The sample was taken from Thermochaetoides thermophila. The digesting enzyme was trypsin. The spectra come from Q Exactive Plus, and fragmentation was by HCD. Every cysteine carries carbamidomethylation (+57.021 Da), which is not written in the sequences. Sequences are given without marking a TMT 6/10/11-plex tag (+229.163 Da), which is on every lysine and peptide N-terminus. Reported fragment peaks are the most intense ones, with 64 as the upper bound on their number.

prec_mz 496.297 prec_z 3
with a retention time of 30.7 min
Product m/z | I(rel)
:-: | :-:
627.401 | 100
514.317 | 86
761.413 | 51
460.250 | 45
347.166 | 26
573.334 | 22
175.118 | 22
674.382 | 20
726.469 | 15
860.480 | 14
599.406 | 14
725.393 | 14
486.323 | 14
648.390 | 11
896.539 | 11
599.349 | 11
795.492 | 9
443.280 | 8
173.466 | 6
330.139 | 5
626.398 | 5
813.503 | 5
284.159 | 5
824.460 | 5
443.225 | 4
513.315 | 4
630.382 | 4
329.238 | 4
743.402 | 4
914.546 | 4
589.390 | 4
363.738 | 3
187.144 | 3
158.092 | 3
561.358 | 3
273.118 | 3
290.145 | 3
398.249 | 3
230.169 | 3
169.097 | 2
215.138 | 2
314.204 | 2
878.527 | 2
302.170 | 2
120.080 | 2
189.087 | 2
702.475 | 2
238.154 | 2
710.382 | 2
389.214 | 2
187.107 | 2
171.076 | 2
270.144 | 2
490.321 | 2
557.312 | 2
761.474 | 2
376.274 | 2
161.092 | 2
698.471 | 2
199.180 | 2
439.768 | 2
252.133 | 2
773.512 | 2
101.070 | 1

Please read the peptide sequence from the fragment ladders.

The precursor ion (m/z 496.297, charge 3+) has a neutral mass of 1485.869 Da.

y ladder (C-terminus first), start = water + proton (19.018):
y1 175.118: +156.100 = R
y2 290.145: +115.027 = D
y3 347.166: +57.021 = G
y4 460.250: +113.084 = L/I
y5 573.334: +113.084 = L/I
y6 674.382: +101.048 = T
y7 761.413: +87.031 = S
y8 860.480: +99.067 = V
Gap from the last y ion to MH+: 626.40 = a gap (residues unknown)

Here is the b series, read from the N-terminus and starting from a proton (1.007):
b1 329.238: +328.231 = V with the terminal +229.16
b ion 443.280: +114.042 = maybe N, or G + G
b ion 514.317: +71.037 = A
b ion 627.401: +113.084 = L/I
b ion 726.469: +99.068 = V
b ion 813.503: +87.034 = S
b ion 914.546: +101.043 = T

These singly charged ions give only part of the sequence: V<gap 114.042>ALVSTLLGDR. Leu and Ile weigh the same, so both are written L.

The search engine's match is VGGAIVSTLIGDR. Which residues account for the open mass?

Gap 114.042 -> GG (114.043)
Total: 1485.872 Da calculated, 1485.869 Da from the precursor.

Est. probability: 0.99
Fragment annotation: y1 +R (175.118), y2 +D (290.145), y3 +G (347.166), y4 +I (460.250), y5 +L (573.334), y6 +T (674.382), y7 +S (761.413), y8 +V (860.480), b1 +V (329.238), b3 +GG (443.280), b4 +A (514.317), b5 +I (627.401), b6 +V (726.469), b7 +S (813.503), b8 +T (914.546), y1-NH3 (158.092), y2-NH3 (273.118), y3-NH3 (330.139), y4-NH3 (443.225), y7-H2O (743.402), b7-H2O (795.492), b8-H2O (896.539), a4 (486.323), a5 (599.406), a6 (698.471), internal ST-CO (161.092), internal VS-H2O (169.097), internal ST-H2O (171.076), internal VS (187.107), internal TL-CO (187.144), internal ST (189.087), internal TL (215.138), internal STL-H2O (284.159), internal STL (302.170), cleaved tag (230.169)